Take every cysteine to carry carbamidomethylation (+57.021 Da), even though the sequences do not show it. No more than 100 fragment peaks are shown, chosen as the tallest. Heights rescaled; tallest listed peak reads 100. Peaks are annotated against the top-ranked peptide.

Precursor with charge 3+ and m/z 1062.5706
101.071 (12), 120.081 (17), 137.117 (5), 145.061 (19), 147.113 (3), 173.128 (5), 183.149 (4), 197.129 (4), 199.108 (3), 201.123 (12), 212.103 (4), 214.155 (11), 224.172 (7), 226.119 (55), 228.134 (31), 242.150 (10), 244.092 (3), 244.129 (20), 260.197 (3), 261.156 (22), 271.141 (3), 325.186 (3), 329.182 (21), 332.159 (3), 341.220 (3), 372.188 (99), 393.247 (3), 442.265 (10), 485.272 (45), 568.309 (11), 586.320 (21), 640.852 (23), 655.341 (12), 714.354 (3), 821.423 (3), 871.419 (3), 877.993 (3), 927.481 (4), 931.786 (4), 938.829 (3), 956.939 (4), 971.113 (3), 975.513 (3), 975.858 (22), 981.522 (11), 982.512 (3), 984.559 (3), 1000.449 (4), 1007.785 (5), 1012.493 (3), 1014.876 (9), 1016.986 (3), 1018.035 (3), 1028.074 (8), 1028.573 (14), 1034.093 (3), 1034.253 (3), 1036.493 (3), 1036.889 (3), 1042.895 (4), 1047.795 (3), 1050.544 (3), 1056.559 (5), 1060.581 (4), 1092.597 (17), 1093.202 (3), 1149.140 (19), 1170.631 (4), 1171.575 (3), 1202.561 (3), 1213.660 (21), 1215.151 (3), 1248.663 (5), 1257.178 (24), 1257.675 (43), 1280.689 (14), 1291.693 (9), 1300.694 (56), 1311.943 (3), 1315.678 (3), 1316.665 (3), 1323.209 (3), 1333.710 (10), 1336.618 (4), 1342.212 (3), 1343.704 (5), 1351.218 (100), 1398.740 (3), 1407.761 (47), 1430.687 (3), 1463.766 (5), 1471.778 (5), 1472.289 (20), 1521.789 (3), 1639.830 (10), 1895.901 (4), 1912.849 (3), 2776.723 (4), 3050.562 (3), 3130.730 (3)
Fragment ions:
y1 147.113
y2 260.197
y17++ 984.559
y18++ 1028.074
y19++ 1092.597
y20++ 1149.140
y21++ 1213.660
y22++ 1257.178
y23++ 1300.694
y24++ 1351.218
y25++ 1407.761
y26++ 1471.778
y26+++ 981.522
b1 145.061
b2 244.129
b3 372.188
b4 485.272
b5 586.320
b26++ 1463.766
y22-NH3++ 1248.663
y23-H2O++ 1291.693
y24-H2O++ 1342.212
b2-H2O 226.119
b5-H2O 568.309
b6-H2O 655.341
b8-H2O 871.419
precursor-H2O+++ 1056.559
int. QL-CO 214.155
int. VQ 228.134
int. QL 242.150
int. EN 244.092
int. KAE 329.182
int. VQL 341.220
int. VQLT 442.265
immonium Q 101.071
y18++ iso1 1028.573
y22++ iso1 1257.675
Candidate: [Carbamyl]-TVQLTSSELESTLETLKAENQPIRDVLK
Posterior probability: 0.90
Competing matches: none found
PTMs: carbamylation on the N-terminus
Calculated monoisotopic mass: 3184.6827 Da
Mass error: +2.3 ppm
Share of listed intensity explained: 70%
Cleavages seen: 13 of 27
Protein match: Leucine-rich PPR motif-containing protein, mitochondrial (LRPPRC, P42704)
Residues: 656-683
Residues whose order the peaks leave open: T12-V26

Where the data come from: Organism: Homo sapiens. Sample details: material: cells; strain: 143B.TK- and its rho0 derivative (mixed); method: SILAC labelling, Q Exactive; silac mix: rho0 cells versus parental 143B.TK- cells. enzyme=trypsin. Fragmentation method: HCD.